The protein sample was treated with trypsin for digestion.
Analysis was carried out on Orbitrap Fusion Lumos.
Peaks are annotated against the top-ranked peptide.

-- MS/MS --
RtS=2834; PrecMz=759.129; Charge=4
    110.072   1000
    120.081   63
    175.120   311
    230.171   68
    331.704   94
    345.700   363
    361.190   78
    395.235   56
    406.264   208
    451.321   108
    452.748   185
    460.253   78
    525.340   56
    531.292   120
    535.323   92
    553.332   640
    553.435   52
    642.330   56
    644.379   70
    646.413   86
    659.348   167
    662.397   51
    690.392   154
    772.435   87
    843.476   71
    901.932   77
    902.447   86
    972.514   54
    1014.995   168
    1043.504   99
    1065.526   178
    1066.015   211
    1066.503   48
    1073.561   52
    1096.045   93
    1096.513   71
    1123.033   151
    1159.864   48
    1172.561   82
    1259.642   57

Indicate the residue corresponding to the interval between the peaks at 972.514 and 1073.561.
Between the peaks lies a gap of 101.047, matching threonine (T), for which the residue mass is 101.048.

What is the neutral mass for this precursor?
The m/z less the proton mass (1.00728), all multiplied by 4, is 3032.487 Da.

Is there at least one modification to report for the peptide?
Yes, the peptide carries a TMTpro tag on the N-terminus.

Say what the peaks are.
y_1 at 175.120, y_3 at 361.190, y_4 at 460.253, y_5 at 531.292, y_6 at 659.348, y_7 at 772.435, y_8 at 843.476, y_9 at 972.514, y_10 at 1073.561, y_11 at 1259.642, y_15++ at 901.932, y_17++ at 1014.995, y_18++ at 1065.526, y_19++ at 1123.033, y_20++ at 1172.561, b_1 at 406.264, b_2 at 553.332, b_3 at 690.392, b_3++ at 345.700, b_4++ at 395.235, b_5++ at 452.748, y_6-NH3 at 642.330, b_2-H2O at 535.323, a_2 at 525.340, a_3 at 662.397, imm. H at 110.072, imm. F at 120.081

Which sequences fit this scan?
#1 (+304.21)-TFHVDTPEEREEWTEAIQAVADR (99%)

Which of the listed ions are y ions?
y1, y3, y4, y5, y6, y7, y8, y9, y10, y11, y15, y17, y18, y19 and y20.